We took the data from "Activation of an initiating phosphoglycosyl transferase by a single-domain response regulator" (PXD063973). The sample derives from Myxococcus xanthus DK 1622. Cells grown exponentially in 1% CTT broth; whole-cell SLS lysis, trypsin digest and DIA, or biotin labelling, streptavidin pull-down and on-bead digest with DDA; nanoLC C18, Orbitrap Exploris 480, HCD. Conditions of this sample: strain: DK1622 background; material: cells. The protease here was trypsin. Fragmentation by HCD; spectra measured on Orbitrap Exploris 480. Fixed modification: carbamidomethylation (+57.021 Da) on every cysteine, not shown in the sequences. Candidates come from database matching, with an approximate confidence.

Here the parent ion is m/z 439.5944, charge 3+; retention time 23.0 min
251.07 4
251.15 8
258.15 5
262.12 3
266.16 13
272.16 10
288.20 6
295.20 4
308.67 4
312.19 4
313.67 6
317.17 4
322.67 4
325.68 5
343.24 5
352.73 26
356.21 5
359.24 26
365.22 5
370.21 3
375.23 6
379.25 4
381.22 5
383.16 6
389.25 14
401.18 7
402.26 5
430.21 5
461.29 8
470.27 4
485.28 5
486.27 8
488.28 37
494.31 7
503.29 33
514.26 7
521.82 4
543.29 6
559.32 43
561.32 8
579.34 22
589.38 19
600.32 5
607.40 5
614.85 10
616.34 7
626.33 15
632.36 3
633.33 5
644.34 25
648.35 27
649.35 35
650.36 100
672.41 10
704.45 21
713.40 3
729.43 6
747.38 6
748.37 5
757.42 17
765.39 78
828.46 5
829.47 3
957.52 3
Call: NQSALVPILHKP, probability 0.90
Modified residues: none
Formula: C60H101N17O16
Share of listed intensity explained: 12%
Backbone bonds with an ion: 6 of 11
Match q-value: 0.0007
Protein match: DUF4139 domain-containing protein (MXAN_0657, Q1DEJ8)
Measured neutral mass: 1315.761 Da
Termini: one end was not made by the enzyme
Interpreted peaks: 352.73 is y(6) 2+; 381.22 is y(3); 383.16 is b(4)-H2O; 401.18 is b(4); 402.26 is y(7) 2+; 486.27 is a(5); 494.31 is y(4); 514.26 is b(5); 607.40 is y(5); 704.45 is y(6)